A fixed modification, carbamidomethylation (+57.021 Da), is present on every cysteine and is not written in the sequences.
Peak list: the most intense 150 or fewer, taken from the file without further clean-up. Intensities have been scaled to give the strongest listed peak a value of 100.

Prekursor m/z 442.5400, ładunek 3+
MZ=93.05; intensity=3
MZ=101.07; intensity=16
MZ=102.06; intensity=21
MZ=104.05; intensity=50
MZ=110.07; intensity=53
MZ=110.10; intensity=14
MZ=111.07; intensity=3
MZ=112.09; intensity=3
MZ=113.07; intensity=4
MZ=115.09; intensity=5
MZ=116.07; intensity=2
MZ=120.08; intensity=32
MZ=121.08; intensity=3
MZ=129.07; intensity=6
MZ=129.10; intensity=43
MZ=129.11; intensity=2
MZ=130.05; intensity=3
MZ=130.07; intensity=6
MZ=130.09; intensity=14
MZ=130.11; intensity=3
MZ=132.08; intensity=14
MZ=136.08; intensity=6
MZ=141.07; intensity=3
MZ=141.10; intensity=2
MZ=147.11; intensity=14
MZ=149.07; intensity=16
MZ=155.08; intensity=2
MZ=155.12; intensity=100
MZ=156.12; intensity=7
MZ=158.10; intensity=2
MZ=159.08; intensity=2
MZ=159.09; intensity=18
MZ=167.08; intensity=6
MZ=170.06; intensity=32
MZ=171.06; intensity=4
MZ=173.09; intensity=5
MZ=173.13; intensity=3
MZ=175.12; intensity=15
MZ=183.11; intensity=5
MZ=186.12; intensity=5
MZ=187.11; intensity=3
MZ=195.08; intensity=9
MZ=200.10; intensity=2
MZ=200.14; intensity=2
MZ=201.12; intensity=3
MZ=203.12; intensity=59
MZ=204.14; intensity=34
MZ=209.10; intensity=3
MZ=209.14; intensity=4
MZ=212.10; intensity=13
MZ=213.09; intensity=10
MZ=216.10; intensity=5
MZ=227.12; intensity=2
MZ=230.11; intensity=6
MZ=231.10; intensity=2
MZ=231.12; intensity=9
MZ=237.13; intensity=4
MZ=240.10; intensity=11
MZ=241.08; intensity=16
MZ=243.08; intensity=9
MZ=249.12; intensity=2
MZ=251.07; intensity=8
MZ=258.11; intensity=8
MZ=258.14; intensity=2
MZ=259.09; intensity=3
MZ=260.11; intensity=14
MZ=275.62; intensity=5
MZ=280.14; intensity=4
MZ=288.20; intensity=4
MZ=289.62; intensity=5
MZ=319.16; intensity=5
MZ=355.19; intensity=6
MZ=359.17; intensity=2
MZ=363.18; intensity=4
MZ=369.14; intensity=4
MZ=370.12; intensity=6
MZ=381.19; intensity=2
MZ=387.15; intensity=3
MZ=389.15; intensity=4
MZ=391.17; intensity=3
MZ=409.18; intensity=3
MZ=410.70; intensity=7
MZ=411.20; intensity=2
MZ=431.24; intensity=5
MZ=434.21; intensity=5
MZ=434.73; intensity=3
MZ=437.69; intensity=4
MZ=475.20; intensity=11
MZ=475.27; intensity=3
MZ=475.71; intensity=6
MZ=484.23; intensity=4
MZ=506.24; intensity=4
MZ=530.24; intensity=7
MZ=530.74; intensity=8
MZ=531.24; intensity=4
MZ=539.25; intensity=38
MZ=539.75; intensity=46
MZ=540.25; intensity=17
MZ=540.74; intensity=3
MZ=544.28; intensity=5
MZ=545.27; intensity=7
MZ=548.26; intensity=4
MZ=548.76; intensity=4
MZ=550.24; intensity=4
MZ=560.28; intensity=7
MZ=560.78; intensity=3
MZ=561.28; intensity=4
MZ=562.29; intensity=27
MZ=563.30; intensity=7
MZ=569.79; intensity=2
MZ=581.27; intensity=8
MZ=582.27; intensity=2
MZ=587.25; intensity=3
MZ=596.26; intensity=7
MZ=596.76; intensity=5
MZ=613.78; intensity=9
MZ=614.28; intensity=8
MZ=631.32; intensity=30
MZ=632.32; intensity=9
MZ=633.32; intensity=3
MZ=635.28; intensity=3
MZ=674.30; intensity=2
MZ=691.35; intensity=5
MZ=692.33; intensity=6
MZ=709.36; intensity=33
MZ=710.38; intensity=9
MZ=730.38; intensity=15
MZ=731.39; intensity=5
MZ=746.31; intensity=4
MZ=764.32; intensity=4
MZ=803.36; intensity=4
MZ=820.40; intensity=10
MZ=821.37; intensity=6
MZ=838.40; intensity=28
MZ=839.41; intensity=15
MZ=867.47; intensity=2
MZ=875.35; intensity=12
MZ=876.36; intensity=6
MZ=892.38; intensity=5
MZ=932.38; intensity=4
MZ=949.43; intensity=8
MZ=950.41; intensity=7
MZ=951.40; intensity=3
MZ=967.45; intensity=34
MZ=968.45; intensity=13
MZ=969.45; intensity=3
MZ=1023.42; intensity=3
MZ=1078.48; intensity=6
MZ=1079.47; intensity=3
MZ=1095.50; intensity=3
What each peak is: y1 at 147.11, y2 at 204.14, y3 at 319.16, y5 at 562.29, y6 at 709.36, y6^2 at 355.19, y7 at 838.40, y8 at 967.45, y8^2 at 484.23, y9 at 1095.50, y9^2 at 548.26, y10^2 at 613.78, b2 at 231.12, b3 at 359.17, y1-H2O at 129.10, y1-NH3 at 130.09, y2-H2O at 186.12, y2-NH3 at 187.11, y5-H2O at 544.28, y5-NH3 at 545.27, y6-H2O at 691.35, y6-NH3 at 692.33, y7-H2O at 820.40, y7-NH3 at 821.37, y7-H2O^2 at 410.70, y8-H2O at 949.43, y9-NH3 at 1078.48, y9-H2O^2 at 539.25, y9-NH3^2 at 539.75, a2 at 203.12, QE-CO internal at 230.11, EE-CO internal at 231.10, QE-H2O internal at 240.10, EE-H2O internal at 241.08, QE internal at 258.11, EE internal at 259.09, MQ internal at 260.11, QEE-H2O internal at 369.14, QEE internal at 387.15, MQE internal at 389.15, FSRD internal at 506.24, immonium Q at 101.07, immonium E at 102.06, immonium M at 104.05, immonium R-NH3 at 112.09, immonium F at 120.08, immonium R at 129.11, immonium F+i at 121.08, y7-H2O^2+i at 411.20, y9-NH3^2+i at 540.25, y9-NH3^2+2i at 540.74, y9^2+i at 548.76, y5+i at 563.30, y10^2+i at 614.28, y7+i at 839.41, y8+i at 968.45, y8+2i at 969.45
Ranked matches:
1. VMQEEFSRDGK - 90%
PTMs: none | Error: -7.5 ppm | Bonds covered: 9 of 10 | Source protein: Protein disulfide-isomerase A3 (PDIA3, P30101) | Protein's organism: Homo sapiens | Neutral mass: 1324.598 Da | Stretches of unproven order: S7-R8

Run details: Species sampled: Homo sapiens. Conditions of this sample: material: colon mucosa biopsy (sigmoid); clinical group: ulcerative colitis (non-inflamed tissue); method: nanoLC C18, Q Exactive Plus, positive DDA, label-free. The fragmentation method was HCD.